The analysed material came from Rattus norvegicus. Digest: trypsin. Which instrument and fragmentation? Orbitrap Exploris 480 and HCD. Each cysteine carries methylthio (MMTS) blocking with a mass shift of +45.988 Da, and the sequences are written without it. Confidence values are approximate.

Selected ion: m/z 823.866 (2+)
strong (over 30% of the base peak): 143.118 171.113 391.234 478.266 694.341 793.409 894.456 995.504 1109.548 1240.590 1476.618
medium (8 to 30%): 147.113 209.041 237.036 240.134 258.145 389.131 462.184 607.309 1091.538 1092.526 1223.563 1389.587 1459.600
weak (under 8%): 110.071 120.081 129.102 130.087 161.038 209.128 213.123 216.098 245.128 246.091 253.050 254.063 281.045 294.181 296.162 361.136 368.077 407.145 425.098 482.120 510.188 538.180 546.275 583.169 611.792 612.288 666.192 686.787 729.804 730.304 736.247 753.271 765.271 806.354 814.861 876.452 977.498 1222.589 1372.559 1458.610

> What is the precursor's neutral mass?
1645.717 Da, calculated as (m/z − 1.00728) × 2.

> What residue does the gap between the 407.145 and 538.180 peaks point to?
Here the gap is 131.035, a match for methionine (M) with its residue mass of 131.040.

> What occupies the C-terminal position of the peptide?
Lysine, i.e. K.

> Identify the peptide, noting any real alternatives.
  GISCMNTTVSESPFK (prob. 99%)

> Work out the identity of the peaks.
147.113 y1; 294.181 y2; 391.234 y3; 478.266 y4; 607.309 y5; 694.341 y6; 793.409 y7; 894.456 y8; 995.504 y9; 1109.548 y10; 1240.590 y11; 1389.587 y12; 1476.618 y13; 171.113 b2; 258.145 b3; 407.145 b4; 538.180 b5; 753.271 b7; 129.102 y1-H2O; 130.087 y1-NH3; 876.452 y8-H2O; 977.498 y9-H2O; 1091.538 y10-H2O; 1092.526 y10-NH3; 546.275 y10-H2O++; 1223.563 y11-NH3; 611.792 y11-H2O++; 612.288 y11-NH3++; 1372.559 y12-NH3; 686.787 y12-NH3++; 1458.610 y13-H2O; 1459.600 y13-NH3; 729.804 y13-H2O++; 730.304 y13-NH3++; 240.134 b3-H2O; 389.131 b4-H2O; 736.247 b7-NH3; 143.118 a2; 510.188 a5; 814.861 prec-H2O++; 209.041 int SC-CO; 216.098 int NT; 237.036 int SC; 245.128 int PF; 246.091 int MN; 253.050 int CM-CO; 281.045 int CM; 368.077 int SCM; 482.120 int SCMN; 120.081 immonium F

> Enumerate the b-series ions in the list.
b2, b3, b4, b5 and b7.

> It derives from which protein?
inorganic diphosphatase (Ppa1, Q499R7), residues 281 to 295.

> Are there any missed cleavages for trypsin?
Count: 0.